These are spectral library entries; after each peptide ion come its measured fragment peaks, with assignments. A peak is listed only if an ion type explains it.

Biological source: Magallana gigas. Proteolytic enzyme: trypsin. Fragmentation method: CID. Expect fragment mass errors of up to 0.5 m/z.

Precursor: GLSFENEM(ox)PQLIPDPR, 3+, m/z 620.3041
• 242.81: 28 <y4 2+>
• 272.22: 399 <y2>
• 468.39: 108 <y8 2+>
• 484.33: 566 <y4>
• 485.41: 90 <y4 M+1>
• 534.32: 48 <b5>
• 541.84: 52 <y9 2+>
• 575.25: 50 <b10 2+>
• 597.42: 121 <y5>
• 598.46: 36 <y5 M+1>
• 606.40: 31 <y10 2+>
• 631.99: 307 <b11 2+>
• 663.63: 94 <y11 2+>
• 688.50: 999 <b12 2+>
• 710.53: 61 <y6>
• 711.57: 25 <y6 M+1>
• 777.25: 40 <b7>
• 778.29: 22 <b7 M+1>
• 785.58: 24 <b14-H2O 2+>
• 794.53: 105 <b14 2+>
• 801.68: 30 <y13 2+>
• 907.43: 51 <b8-NH3>
• 924.33: 137 <b8>
• 925.30: 29 <b8 M+1>
• 1149.44: 37 <b10>
• 1150.62: 22 <b10 M+1>
• 1262.44: 114 <b11>
• 1263.57: 90 <b11 M+1>
• 1375.55: 53 <b12>
• 1376.57: 32 <b12 M+1>
Probability correct: 0.99

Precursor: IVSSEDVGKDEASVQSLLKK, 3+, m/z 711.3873
• 552.19: 27 <y10 2+>
• 588.64: 28 <y5>
• 641.04: 586 <y18 3+>
• 702.11: 165 <y13 2+>
• 751.81: 92 <y14 2+>
• 809.23: 111 <y15 2+>
• 873.82: 52 <y16 2+>
• 902.59: 38 <y8>
• 917.14: 165 <y17 2+>
• 951.80: 173 <y18-H2O 2+ or y18-NH3 2+>
• 960.58: 999 <y18 2+>
• 1010.30: 96 <y19 2+>
Probability correct: 0.99

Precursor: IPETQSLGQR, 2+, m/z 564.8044
• 340.20: 21 <b3>
• 360.30: 94 <y3>
• 473.37: 33 <y4>
• 499.53: 202 <y9-H2O 2+>
• 508.51: 999 <y9 2+>
• 542.41: 65 <y5-H2O>
• 552.33: 58 <b5-NH3>
• 553.22: 25 <b5-NH3 M+1>
• 556.06: 607 <precursor-H2O 2+>
• 688.47: 56 <y6>
• 789.50: 112 <y7>
• 790.50: 39 <y7 M+1>
• 918.53: 136 <y8>
• 919.52: 31 <y8 M+1>
• 1015.65: 31 <y9>
Probability correct: 0.99

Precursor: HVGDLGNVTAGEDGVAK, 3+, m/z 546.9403
• 218.19: 59 <y2>
• 347.29: 80 <b7 2+>
• 373.72: 107 <y8 2+>
• 374.38: 49 <y4>
• 396.75: 372 <b8 2+>
• 424.32: 238 <y9 2+>
• 438.52: 163 <b9-H2O 2+>
• 447.27: 540 <b9 2+>
• 473.87: 955 <y10 2+>
• 482.76: 526 <b10 2+>
• 489.49: 37 <y5>
• 511.36: 148 <b11 2+>
• 531.25: 83 <y11 2+>
• 575.95: 44 <b12 2+>
• 579.54: 35 <b6>
• 618.41: 118 <y6>
• 633.36: 70 <b13 2+>
• 657.36: 143 <y7-H2O>
• 675.37: 999 <y7>
• 693.31: 467 <b7>
• 711.43: 290 <b15 2+>
• 746.72: 618 <b16 2+>
• 792.49: 227 <b8>
• 847.41: 658 <y9>
• 848.60: 39 <y9 M+1>
• 893.57: 43 <b9>
Probability correct: 0.99